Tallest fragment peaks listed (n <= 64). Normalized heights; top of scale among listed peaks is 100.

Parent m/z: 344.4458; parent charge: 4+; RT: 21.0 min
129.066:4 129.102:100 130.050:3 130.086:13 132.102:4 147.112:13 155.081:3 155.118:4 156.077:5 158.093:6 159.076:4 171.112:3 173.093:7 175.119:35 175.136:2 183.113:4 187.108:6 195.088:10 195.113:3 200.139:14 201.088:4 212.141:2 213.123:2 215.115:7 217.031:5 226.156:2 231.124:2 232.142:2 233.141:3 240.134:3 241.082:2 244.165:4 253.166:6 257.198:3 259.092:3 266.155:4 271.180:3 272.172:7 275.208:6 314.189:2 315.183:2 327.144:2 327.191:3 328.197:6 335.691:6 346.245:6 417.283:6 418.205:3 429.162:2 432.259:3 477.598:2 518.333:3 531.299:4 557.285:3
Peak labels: 129.102 is y1-H2O | 130.086 is y1-NH3 | 147.112 is y1 | 183.113 is b2-NH3 | 200.139 is b2 | 253.166 is b3-H2O | 257.198 is y2-H2O | 271.180 is b3 | 275.208 is y2 | 315.183 is y6-H2O++ | 346.245 is y3 | 417.283 is y4 | 518.333 is y5
Possible identities: {"AKAKAEEETAAKK": "99%"}
Formula: C58H103N17O21 | Mass error: +1.9 ppm | Explained intensity: 49% | Bond coverage: 7 of 12 | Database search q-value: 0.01

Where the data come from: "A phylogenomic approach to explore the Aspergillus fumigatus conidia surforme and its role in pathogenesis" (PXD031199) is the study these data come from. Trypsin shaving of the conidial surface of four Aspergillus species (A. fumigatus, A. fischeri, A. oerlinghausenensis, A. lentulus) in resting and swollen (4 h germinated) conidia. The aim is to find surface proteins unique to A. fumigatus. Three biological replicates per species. Sample conditions: material: conidial surface peptides (trypsin shaving); medium: potato dextrose agar. Peptides were generated by digestion with trypsin. Tandem mass spectra were obtained on Q Exactive HF.